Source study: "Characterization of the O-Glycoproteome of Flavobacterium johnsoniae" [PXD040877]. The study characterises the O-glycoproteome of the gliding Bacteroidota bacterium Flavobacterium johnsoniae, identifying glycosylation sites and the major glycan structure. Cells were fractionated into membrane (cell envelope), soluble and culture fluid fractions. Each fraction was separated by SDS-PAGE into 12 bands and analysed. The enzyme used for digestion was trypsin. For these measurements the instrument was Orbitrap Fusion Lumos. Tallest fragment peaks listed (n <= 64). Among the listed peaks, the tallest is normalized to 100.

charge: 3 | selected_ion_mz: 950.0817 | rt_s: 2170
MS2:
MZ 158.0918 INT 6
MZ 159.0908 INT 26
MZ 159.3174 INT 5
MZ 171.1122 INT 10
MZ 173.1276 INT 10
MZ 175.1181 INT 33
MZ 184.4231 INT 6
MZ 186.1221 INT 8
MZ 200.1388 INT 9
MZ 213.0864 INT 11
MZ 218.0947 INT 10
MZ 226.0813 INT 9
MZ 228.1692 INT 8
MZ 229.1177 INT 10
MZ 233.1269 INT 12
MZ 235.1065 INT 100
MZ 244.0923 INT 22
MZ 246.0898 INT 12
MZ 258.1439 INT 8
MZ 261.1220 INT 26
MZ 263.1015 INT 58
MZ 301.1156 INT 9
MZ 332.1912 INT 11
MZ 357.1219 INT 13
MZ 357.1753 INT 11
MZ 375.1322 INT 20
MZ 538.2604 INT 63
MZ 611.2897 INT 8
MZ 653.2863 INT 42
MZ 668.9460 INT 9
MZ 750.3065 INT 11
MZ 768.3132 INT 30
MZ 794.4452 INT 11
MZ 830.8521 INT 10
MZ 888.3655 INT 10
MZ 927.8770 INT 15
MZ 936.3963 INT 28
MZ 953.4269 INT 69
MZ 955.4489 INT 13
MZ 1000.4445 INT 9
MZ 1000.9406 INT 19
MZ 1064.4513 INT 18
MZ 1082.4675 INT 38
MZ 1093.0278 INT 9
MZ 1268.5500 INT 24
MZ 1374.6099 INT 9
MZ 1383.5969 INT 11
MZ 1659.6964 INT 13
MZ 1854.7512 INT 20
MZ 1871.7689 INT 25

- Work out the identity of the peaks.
  235.1065 [a2], 953.4269 [y8], 538.2604 [y4], 263.1015 [b2], 653.2863 [y5], 1082.4675 [y9], 175.1181 [y1], 768.3132 [y6], 936.3963 [y15(2+)], 261.1220 [y4-NH3(2+)], 159.0908 [immonium W], 1871.7689 [y15], 1268.5500 [y10], 244.0923 [int EN], 1854.7512 [y15-NH3], 375.1322 [int ENM], 1000.9406 [y16(2+) iso1], 1064.4513 [y9-H2O], 927.8770 [y15-NH3(2+)], 1659.6964 [y13], 357.1219 [int ENM-H2O], 246.0898 [int NM], 357.1753 [int IEN], 750.3065 [b6], 213.0864 [int PD], 218.0947 [int NM-CO], 1000.4445 [y16(2+)], 226.0813 [int EN-H2O], 186.1221 [int GK], 228.1692 [int VK], 158.0918 [y1-NH3]

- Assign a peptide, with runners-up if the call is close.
  1) DFIENMVKPDYNNWEGKDDYAER (confidence 99%)

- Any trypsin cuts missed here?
  1 (after K17).